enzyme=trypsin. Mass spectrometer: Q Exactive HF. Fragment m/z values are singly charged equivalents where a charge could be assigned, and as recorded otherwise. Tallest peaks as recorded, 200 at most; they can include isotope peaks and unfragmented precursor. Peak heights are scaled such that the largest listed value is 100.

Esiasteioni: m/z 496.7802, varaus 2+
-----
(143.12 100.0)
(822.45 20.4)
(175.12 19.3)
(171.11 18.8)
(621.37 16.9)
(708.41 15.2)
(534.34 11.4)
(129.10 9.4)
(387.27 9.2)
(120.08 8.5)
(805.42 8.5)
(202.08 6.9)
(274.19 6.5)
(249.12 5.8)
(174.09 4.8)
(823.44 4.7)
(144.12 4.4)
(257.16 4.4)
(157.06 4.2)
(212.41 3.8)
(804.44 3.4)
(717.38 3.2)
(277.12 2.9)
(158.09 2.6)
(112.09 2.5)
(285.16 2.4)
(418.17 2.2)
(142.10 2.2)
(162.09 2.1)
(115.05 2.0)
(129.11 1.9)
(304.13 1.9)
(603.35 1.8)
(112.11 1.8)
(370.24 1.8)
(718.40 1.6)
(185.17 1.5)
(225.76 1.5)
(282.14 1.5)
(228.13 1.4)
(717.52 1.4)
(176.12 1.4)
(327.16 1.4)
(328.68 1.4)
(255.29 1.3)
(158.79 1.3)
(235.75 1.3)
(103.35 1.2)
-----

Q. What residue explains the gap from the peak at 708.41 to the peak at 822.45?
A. Between the peaks lies a gap of 114.04, matching asparagine (N), for which the residue mass is 114.04.

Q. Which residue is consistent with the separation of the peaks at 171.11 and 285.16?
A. A residue mass of 114.04, that of asparagine (N), matches the observed gap of 114.05.

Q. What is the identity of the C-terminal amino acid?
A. It is arginine (R).

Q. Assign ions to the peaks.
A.
175.12,y1 +R
274.19,y2 +V
387.27,y3 +I
534.34,y4 +F
621.37,y5 +S
708.41,y6 +S
822.45,y7 +N
171.11,b2 +GL
285.16,b3 +N
158.09,y1-NH3
370.24,y3-NH3
804.44,y7-H2O
805.42,y7-NH3
143.12,a2
257.16,a3
174.09,int(NS-CO)
202.08,int(NS)
228.13,int(LN)
112.09,imm. R-NH3
120.08,imm. F
129.11,imm. R
144.12,a2 isotope
176.12,y1 isotope

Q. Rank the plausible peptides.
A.
1) GLNSSFIVR [99%]

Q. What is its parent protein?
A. Large ribosomal subunit protein bL19 (rplS, Q0KD78), residues 58 to 66.

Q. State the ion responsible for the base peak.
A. The ion at m/z 143.12 is a2, corresponding to the first 2 residues (GL), charge 1+, minus CO.

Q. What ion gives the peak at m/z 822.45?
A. What appears at m/z 822.45 is y7, namely the last 7 residues (NSSFIVR), charge 1+.

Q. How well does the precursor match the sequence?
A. The error is +0.8 ppm relative to the theoretical m/z of 496.7798.